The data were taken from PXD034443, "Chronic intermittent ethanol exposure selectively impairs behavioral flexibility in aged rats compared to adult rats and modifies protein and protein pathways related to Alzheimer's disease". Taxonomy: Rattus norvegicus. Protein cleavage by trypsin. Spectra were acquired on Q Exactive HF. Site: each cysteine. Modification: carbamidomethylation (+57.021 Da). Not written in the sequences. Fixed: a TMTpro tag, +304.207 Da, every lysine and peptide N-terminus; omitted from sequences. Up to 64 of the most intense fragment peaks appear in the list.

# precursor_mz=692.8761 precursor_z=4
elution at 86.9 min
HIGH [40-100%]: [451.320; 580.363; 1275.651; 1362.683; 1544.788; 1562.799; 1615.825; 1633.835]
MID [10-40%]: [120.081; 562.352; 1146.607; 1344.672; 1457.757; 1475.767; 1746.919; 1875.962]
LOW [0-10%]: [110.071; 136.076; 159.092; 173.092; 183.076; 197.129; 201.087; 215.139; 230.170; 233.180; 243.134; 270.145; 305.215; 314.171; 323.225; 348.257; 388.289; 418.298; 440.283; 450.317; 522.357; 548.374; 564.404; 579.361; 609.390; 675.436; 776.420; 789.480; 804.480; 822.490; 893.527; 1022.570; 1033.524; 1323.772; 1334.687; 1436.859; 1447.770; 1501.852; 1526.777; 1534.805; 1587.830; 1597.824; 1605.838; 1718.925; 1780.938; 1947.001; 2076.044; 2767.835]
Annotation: {"int. AE-CO": 173.092, "int. AE-H2O": 183.076, "int. AE": 201.087, "int. EL-CO": 215.139, "int. EL": 243.134, "intact tag": 305.215, "int. AIE": 314.171, "y1+": 451.320, "y2-H2O+": 562.352, "y2+": 580.363, "y3-H2O+": 675.436, "b4+": 776.420, "y4-H2O+": 804.480, "y4+": 822.490, "y5+": 893.527, "y6+": 1022.570, "b6+": 1033.524, "b7+": 1146.607, "b8+": 1275.651, "a9+": 1334.687, "b9-H2O+": 1344.672, "b9+": 1362.683, "a10+": 1447.770, "b10-H2O+": 1457.757, "b10+": 1475.767, "a11+": 1534.805, "b11-H2O+": 1544.788, "b11+": 1562.799, "a12+": 1605.838, "b12-H2O+": 1615.825, "b12+": 1633.835, "y13-NH3+": 1718.925, "b13+": 1746.919, "b14+": 1875.962, "b15+": 1947.001, "b16+": 2076.044}
Match: RAEDQELESLSAIEAELEK [confident, 99%]
Mods: only the fixed ones | Molecular formula: C106[13C]14H200N26[15N]4O43 | Theoretical neutral mass: 2767.4737 Da | Explained intensity: 86% | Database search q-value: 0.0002 | Source protein: Chromogranin-A (Chga, P10354) | Location: 437-455 | Protein's organism: Rattus norvegicus